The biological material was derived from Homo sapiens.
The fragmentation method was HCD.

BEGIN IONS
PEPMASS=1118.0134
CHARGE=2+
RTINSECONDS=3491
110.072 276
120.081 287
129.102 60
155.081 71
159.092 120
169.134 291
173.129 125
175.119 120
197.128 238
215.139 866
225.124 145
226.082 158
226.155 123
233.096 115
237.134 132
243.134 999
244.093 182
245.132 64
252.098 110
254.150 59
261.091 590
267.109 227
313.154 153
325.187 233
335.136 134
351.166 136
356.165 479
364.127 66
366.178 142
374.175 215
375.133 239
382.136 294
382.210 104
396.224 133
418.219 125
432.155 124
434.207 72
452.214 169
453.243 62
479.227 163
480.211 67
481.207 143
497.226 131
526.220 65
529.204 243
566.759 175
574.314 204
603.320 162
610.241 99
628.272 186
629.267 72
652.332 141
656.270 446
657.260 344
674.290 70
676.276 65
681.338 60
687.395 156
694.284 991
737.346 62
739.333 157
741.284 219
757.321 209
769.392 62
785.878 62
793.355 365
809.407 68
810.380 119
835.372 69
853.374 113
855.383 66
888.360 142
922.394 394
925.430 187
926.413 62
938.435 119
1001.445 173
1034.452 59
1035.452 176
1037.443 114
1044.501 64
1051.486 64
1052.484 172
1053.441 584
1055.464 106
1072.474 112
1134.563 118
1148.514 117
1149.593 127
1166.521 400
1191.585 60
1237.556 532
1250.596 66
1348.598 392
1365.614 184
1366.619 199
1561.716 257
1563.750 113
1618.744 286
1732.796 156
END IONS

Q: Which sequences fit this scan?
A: ELMENGPVQALMEVHEDFF
Match probability: 99%
Next best: n/a

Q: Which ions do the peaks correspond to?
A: 110.072 (imm H), 120.081 (imm F), 155.081 (internal GP), 169.134 (internal PV-CO), 197.128 (internal PV), 215.139 (a2), 225.124 (b2-H2O), 226.082 (internal EN-H2O), 233.096 (internal ME-CO), 237.134 (internal VH), 243.134 (b2), 244.093 (internal EN), 245.132 (internal LM), 254.150 (internal GPV), 261.091 (internal ME), 267.109 (internal HE), 313.154 (y2), 325.187 (internal PVQ), 356.165 (b3-H2O), 364.127 (internal HED-H2O), 366.178 (internal EVH), 374.175 (b3), 375.133 (internal MEN), 382.136 (internal HED), 382.210 (internal GPVQ), 396.224 (internal PVQA), 432.155 (internal MENG), 481.207 (internal VHED), 529.204 (internal HEDF), 656.270 (b6-H2O), 657.260 (b6-NH3), 676.276 (y5-H2O), 694.284 (y5), 793.355 (y6), 853.374 (b8-NH3), 922.394 (y7), 1051.486 (b10-H2O), 1052.484 (b10-NH3), 1053.441 (y8), 1148.514 (y9-H2O), 1166.521 (y9), 1237.556 (y10), 1348.598 (y11-NH3), 1365.614 (y11), 1366.619 (y11 M+1), 1618.744 (y14), 1732.796 (y15)

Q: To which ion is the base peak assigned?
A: At m/z 243.134: b2, corresponding to the first 2 residues (EL), charge 1+.

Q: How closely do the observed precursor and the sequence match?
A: +4.4 ppm, based on a calculated m/z of 1118.0085.